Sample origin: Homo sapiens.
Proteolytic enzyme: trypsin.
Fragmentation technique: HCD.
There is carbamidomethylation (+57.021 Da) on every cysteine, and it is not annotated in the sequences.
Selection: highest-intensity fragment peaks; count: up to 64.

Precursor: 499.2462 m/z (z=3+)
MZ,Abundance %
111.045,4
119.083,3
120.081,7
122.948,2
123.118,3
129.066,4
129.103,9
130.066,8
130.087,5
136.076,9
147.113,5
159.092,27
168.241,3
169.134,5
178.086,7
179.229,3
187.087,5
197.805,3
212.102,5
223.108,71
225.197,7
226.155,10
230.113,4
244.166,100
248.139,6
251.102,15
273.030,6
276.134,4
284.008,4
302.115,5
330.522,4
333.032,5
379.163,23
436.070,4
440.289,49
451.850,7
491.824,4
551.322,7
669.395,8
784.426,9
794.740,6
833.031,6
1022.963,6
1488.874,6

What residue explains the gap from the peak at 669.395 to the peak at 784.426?
The residue matching the gap of 115.031 is aspartate (D), residue mass 115.027.

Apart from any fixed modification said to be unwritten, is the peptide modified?
No, none.

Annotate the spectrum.
120.081 (imm(F)), 129.103 (y(1)-H2O), 130.087 (y(1)-NH3), 136.076 (imm(Y)), 147.113 (y(1)), 159.092 (imm(W)), 212.102 (internal TQ-H2O), 223.108 (a(2)), 226.155 (y(2)-H2O), 230.113 (internal TQ), 244.166 (y(2)), 248.139 (internal QF-CO), 251.102 (b(2)), 276.134 (internal QF), 302.115 (internal WD), 379.163 (b(3)), 440.289 (y(4)), 551.322 (y(5)-NH3), 669.395 (y(6)), 784.426 (y(7))

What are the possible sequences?
1. SYQFWDTQPVPK (prob. 0.99)